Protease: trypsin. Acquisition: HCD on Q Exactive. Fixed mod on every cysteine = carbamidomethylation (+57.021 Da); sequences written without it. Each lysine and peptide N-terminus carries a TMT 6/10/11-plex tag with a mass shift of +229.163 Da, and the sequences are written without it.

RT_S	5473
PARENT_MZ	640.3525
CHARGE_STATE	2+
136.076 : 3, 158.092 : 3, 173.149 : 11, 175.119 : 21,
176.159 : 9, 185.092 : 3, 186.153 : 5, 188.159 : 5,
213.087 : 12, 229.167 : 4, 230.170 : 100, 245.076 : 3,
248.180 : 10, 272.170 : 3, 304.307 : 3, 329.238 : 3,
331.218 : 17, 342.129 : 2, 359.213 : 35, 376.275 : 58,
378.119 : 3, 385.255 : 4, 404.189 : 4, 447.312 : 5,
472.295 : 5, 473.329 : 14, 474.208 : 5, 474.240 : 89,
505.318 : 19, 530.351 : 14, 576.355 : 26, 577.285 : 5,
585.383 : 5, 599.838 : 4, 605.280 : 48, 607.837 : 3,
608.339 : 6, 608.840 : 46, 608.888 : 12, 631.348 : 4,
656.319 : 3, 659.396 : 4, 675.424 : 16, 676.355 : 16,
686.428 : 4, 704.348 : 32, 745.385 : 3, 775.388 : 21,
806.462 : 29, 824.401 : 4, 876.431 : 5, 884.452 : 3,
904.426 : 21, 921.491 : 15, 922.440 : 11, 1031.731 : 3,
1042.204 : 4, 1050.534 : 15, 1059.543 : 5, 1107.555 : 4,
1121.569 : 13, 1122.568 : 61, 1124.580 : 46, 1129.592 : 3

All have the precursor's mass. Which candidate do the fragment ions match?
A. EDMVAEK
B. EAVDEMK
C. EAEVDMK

Choose A, EDMVAEK. Match counts for b and y ions: 12 for A, 4 for B and 4 for C.

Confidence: very strong, 99%
Fragment assignments:
whole tag: 230.170
a1+: 331.218
b1+: 359.213
y1+: 376.275
b2+: 474.240
y2+: 505.318
y3+: 576.355
a3+: 577.285
b3+: 605.280
p-H2O++: 631.348
y4+: 675.424
a4+: 676.355
b4+: 704.348
b5+: 775.388
y5+: 806.462
a6+: 876.431
b6+: 904.426
y6+: 921.491